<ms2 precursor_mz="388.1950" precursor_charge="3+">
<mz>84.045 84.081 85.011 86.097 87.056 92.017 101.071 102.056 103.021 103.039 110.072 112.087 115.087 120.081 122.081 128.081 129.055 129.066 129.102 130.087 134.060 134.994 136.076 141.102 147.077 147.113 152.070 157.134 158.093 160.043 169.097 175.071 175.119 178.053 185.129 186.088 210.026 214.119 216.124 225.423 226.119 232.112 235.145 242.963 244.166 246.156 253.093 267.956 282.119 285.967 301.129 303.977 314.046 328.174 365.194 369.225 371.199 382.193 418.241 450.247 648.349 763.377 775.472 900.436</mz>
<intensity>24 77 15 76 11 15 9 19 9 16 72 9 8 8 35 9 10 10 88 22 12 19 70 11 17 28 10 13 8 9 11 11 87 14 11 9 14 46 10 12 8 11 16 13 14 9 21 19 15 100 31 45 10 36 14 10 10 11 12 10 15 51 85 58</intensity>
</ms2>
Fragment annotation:
175.119 → y(1)
418.241 → y(3)
648.349 → y(5)
763.377 → y(6)
382.193 → y(6) 2+
900.436 → y(7)
158.093 → y(1)-NH3
235.145 → a(2)
84.081 → imm. K-NH3
110.072 → imm. H
112.087 → imm. R-NH3
136.076 → imm. Y
Interpretation: VYHDMVKDR
How sure: high
Runners-up: none found
PTMs: none
Elemental formula: C50H79N15O15S
Calculated monoisotopic mass: 1161.5601 Da
Error: +2.7 ppm
Backbone bonds with an ion: 5 of 8
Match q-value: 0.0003
From protein: Transaminated amino acid decarboxylase (ARO10, Q06408)
Species: Saccharomyces cerevisiae
Measured neutral mass: 1161.563 Da
Stretches of unproven order: V1-Y2, M5-V6, K7-D8

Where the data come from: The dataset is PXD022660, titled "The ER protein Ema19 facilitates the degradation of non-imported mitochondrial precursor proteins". Species listed for the study: Chlamydomonas reinhardtii and Saccharomyces cerevisiae. Conditions of this sample: material: cell lysate; medium: full medium with 2% glucose; extract: GFP-Trap co-immunoprecipitation, on-bead tryptic digest. Protein digestion was performed with trypsin. Acquired on Q Exactive HF. These are deconvoluted peaks, so an ion of higher charge, the precursor included, can appear at its 1+ m/z.